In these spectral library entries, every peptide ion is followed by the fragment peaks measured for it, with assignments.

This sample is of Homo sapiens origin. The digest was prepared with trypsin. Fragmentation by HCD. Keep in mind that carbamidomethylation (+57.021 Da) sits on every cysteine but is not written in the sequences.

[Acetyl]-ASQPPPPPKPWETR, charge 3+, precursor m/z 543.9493
100.112 17
101.071 14 imm(Q)
110.071 44
114.055 26 b1
116.070 18
120.080 100
126.054 32
129.102 34
130.086 7
133.127 8
134.994 12
136.075 51
137.116 23
143.117 31
146.081 8
147.112 18
155.126 16
157.133 8
167.080 8
167.118 7
171.112 22
173.127 24
175.118 14 y1
181.139 15
185.126 26
190.085 16
195.112 16
198.087 16
200.103 15
201.086 8 b2
201.124 7
212.102 59
216.097 31
234.123 23
276.166 21 y2
311.133 18 b3-H2O
325.185 21
344.674 13 y5²⁺
379.232 7
434.568 23 y11³⁺
443.693 7
493.926 16
500.304 39
505.773 49 y8²⁺
533.741 8
535.246 17
542.293 19
550.339 28
554.299 67 y9²⁺
602.825 56 y10²⁺
651.349 39 y11²⁺
665.367 40
688.342 30 y5
707.378 7
731.356 24
736.854 15
740.329 17
764.436 43
827.353 25
877.520 32
913.480 21 y7
991.553 15
1010.526 27 y8
1107.591 24 y9
Certainty: 99%

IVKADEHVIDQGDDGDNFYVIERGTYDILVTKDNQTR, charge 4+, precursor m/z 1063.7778
129.102 50
185.165 48 a2
213.159 17 b2
230.149 10 TK internal
315.165 13 KAD internal
381.199 13 y6²⁺
412.293 13 b4
431.721 32 y7²⁺
446.749 13 b8²⁺
518.268 51 y4
537.800 12 y9²⁺
552.242 13
629.857 10
633.295 59 y5
680.336 26
710.855 13 b13²⁺
761.388 44 y6
765.421 11 a7
793.420 35 b7
797.879 16
835.404 14
862.436 100 y7
892.491 27 b8
934.470 17
961.503 65 y8
1005.573 15 b9
1010.531 13
1011.541 15 y17²⁺
1012.041 33 y17²⁺ isotope
1022.472 13 b27³⁺
1034.182 15
1036.505 19
1055.503 18
1059.534 14 p-NH3⁴⁺
1061.070 23 y18²⁺
1074.599 19 y9
1120.600 21 b10
1143.099 47
1187.678 31 y10
1199.924 15
1216.645 24
1244.613 15
1273.167 29 y21²⁺
1341.660 18
1347.655 21
1348.321 16
1359.184 24 y23²⁺
1369.169 13
1408.195 12 y24-NH3²⁺
1416.691 16 y24²⁺
1427.654 15
1494.722 10
1502.716 14 y26²⁺
1515.043 14
1519.671 12
1533.707 37
1558.761 14
1566.762 14 y27²⁺
1567.768 17
1590.263 16
1624.773 18
1646.321 17
1647.788 15
1681.824 18
Certainty: 99%